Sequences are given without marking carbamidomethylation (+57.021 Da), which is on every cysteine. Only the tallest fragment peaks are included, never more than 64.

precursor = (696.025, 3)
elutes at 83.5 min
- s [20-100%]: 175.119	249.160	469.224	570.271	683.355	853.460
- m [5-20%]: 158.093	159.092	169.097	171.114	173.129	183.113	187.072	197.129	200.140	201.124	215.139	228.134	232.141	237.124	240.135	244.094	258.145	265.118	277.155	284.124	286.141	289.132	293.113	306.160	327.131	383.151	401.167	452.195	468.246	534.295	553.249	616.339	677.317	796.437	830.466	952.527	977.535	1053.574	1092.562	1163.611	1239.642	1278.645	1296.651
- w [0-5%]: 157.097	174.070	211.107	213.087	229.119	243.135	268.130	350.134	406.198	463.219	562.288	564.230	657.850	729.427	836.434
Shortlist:
#1 LYEGVDIGGETVGLITYMR, probability 99%
Mods: none
Chemical formula: C93H148N22O30S
Calculated mass: 2085.0452 Da
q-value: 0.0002
Peak identities:
int GV	157.10
y1-NH3	158.09
int IG	171.11
int TV-CO	173.13
y1	175.12
int TV-H2O	183.11
int EG	187.07
int IT-H2O	197.13
int TV	201.12
int IT	215.14
int IGG	228.13
int DI	229.12
int TY-CO	237.12
int TVG-H2O	240.14
int GGE	244.09
a2	249.16
int TVG	258.15
int TY	265.12
int EGV-H2O	268.13
b2	277.16
int EGV	286.14
y2-NH3	289.13
int YE	293.11
y2	306.16
int YEG	350.13
int EGVD	401.17
b3	406.20
y3-NH3	452.20
b4	463.22
y3	469.22
a5	534.30
y4-NH3	553.25
b5	562.29
y4	570.27
b6	677.32
y5	683.36
y6	796.44
y7-NH3	836.43
y7	853.46
y8	952.53
y9	1053.57
y11	1239.64
y12-H2O	1278.65
y12	1296.65

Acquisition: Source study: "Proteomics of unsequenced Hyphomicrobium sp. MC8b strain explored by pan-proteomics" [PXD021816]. Sample: Hyphomicrobium sp. MC8b. Differential label-free shotgun proteomics of the unsequenced dichloromethane-degrading bacterium Hyphomicrobium sp. MC8b grown with dichloromethane or methanol as sole carbon source (five biological replicates each in the study), searched against a pan-proteome database of 13 Hyphomicrobium genomes. The aim was to identify proteins needed for dichloromethane degradation, notably the DcmA dehalogenase. Experimental condition: strain: MC8b; material: cells; medium: mineral minimal medium; time: exponential phase; genome: PRJEB40967. The peptides result from digestion with trypsin. For these measurements the instrument was Q Exactive HF.